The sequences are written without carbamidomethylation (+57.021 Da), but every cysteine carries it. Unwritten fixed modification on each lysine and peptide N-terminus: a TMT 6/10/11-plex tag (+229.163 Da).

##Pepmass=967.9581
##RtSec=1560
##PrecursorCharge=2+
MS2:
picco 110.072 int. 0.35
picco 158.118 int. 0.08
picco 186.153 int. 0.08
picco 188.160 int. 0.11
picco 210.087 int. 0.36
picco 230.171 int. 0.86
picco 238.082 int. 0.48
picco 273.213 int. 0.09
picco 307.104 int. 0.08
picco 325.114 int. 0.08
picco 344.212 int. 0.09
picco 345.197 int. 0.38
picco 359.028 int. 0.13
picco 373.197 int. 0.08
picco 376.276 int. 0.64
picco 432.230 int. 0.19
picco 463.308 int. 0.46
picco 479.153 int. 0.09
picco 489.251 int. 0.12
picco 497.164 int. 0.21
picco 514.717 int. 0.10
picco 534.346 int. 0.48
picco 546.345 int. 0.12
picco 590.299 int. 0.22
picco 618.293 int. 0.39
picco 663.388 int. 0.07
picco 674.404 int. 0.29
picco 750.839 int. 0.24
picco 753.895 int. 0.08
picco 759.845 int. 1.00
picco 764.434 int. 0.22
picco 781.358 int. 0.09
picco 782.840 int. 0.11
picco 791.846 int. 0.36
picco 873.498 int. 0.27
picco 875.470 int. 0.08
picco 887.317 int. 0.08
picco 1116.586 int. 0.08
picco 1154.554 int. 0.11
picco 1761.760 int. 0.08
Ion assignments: y(1) = 376.276, y(2) = 463.308, y(3) = 534.346, y(4) = 663.388, y(5) = 764.434, y(8) = 1154.554, b(1) = 345.197, b(2) = 432.230, b(3) = 489.251, b(4) = 618.293, b(5) = 781.358, y(6)-H2O = 875.470, a(4) = 590.299, whole tag = 230.171
Matches:
#1 DSGEYTCETEASK: confident
Elemental formula: C74[13C]8H129N17[15N]2O32S | Calculated monoisotopic mass: 1933.8981 Da | Precursor mass error: +1.8 ppm | Bonds covered: 10 of 12 | Protein: Obscurin (Obscn, A2AAJ9) | Organism: Mus musculus | Residues whose order the peaks leave open: T6-E8

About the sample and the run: The sample under study is from Mus musculus. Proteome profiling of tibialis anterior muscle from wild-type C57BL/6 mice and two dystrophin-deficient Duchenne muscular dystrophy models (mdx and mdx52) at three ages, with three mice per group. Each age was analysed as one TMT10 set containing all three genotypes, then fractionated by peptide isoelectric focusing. Conditions of this sample: strain: C57BL/6 background; material: tibialis anterior muscle; health: mixed: healthy and Duchenne muscular dystrophy models; time: 80 weeks of age; multiplexed genotypes: wild type, mdx, mdx52 (3 mice each); fraction: IEF fraction 09. Protein cleavage by trypsin. Note that the data were acquired on Q Exactive with HCD fragmentation.